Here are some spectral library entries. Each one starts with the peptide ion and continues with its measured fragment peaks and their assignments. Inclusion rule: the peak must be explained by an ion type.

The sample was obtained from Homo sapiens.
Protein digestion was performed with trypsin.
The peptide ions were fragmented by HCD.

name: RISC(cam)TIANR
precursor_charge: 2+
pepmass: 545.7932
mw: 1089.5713
mz_array: [934.474,917.448,916.465,821.387,802.419,731.383,703.394,618.302,537.281,536.788,456.257,272.133,175.119,157.108,112.087,87.056,86.097]
intensity_array: [0.152,0.045,0.150,0.114,0.139,0.052,0.042,0.059,1.000,0.139,0.100,0.053,0.288,0.056,0.054,0.039,0.314]
ann: ["y8+","y8-NH3+","b8+","y7+","b7+","b6+","a6+","b5+","precursor-NH3++","precursor-H2O++","y4-NH3+","y2-NH3+","y1+","y1-H2O+","imm R-NH3","imm N","imm L/I"]
Assignment confidence: 0.99

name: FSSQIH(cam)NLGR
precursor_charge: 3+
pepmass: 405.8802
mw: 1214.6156
mz_array: [766.433,653.348,534.782,526.271,525.777,491.266,482.754,482.262,459.269,447.751,442.242,439.236,383.721,345.225,327.178,303.131,285.119,235.109,232.141,216.099,207.113,175.119,120.081,110.072,101.072,86.097,84.045]
intensity_array: [0.078,0.167,0.360,0.046,0.036,0.246,0.017,0.013,0.131,0.036,0.015,0.054,0.083,0.038,0.103,0.027,0.014,0.040,0.026,0.066,0.132,0.032,1.000,0.016,0.083,0.026,0.019]
ann: ["y6+","y5+","y9++","y9-NH3++","y9-H2O++","y8++","y8-NH3++","y8-H2O++","y4+","y7++","y4-NH3+","y7-NH3++","y6++","y3+","y5++","int SSQ","int SSQ-H2O","b2+","y2+","int SQ","a2+","y1+","imm F","imm H","imm Q","imm L/I","imm Q-NH3"]
Assignment confidence: 0.90